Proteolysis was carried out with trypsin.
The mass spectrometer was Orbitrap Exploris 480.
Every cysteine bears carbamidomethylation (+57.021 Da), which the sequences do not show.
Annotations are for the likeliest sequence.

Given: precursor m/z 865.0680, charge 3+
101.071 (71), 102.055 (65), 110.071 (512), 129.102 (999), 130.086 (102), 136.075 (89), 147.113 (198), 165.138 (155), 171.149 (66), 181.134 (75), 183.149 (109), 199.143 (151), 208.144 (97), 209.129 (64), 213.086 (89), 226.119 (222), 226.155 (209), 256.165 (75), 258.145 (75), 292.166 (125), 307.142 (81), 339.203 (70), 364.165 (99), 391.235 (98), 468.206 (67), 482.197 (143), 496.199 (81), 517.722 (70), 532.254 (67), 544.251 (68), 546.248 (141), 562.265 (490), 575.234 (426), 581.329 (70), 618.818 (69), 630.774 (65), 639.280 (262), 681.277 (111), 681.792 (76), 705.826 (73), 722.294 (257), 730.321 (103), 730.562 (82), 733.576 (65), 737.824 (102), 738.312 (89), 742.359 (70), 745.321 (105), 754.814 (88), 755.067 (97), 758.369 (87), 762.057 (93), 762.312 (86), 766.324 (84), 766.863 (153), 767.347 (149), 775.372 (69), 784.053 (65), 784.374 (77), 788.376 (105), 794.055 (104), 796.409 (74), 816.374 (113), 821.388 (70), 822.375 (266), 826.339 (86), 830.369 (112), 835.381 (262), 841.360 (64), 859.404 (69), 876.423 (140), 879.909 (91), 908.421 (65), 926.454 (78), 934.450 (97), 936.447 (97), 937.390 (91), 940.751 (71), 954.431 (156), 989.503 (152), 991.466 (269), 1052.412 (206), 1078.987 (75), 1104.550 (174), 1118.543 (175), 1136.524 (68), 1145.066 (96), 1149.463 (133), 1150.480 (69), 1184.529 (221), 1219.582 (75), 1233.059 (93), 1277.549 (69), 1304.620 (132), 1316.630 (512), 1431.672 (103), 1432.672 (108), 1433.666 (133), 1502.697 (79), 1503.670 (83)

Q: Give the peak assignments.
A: {"y(1) +K": 147.11, "y(2) +C": 307.14, "y(3) +G": 364.17, "y(5) +PT": 562.27, "y(6) +C": 722.29, "y(7) +L": 835.38, "y(8) +V": 934.45, "y(9) +G": 991.47, "y(10) +L": 1104.55, "y(11) +D": 1219.58, "y(12) +P": 1316.63, "y(13) +D": 1431.67, "y(14) +A": 1502.70, "y(22)(2+)": 1184.53, "y(23)(2+) +P": 1233.06, "b(2) +KP": 226.16, "b(8)": 841.36, "b(9) +L": 954.43, "b(10)(2+) +H": 546.25, "b(12) +AD": 1277.55, "b(12)(2+)": 639.28, "b(14)(2+) +PD": 745.32, "b(16)(2+) +LG": 830.37, "b(17)(2+) +V": 879.91, "b(18)(2+) +L": 936.45, "y(1)-H2O": 129.10, "y(1)-NH3": 130.09, "y(5)-H2O": 544.25, "b(2)-H2O": 208.14, "b(2)-NH3": 209.13, "b(9)-NH3": 937.39, "b(12)-NH3(2+)": 630.77, "precursor-NH3(3+)": 859.40, "int PD": 213.09, "immonium H": 110.07, "y(13)+i": 1432.67}

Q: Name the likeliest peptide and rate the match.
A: KPPDADGCLHADPDLGVLCPTGCK
Reliability: near certain, 99%
Probable co-eluting peptide: VVVEWELTDDKNQR (2+, m/z 865.94): b(2) 199.14, y(6) 775.37, y(8) 989.50, y(9) 1118.54, y(10) 1304.62, y(11) 1433.67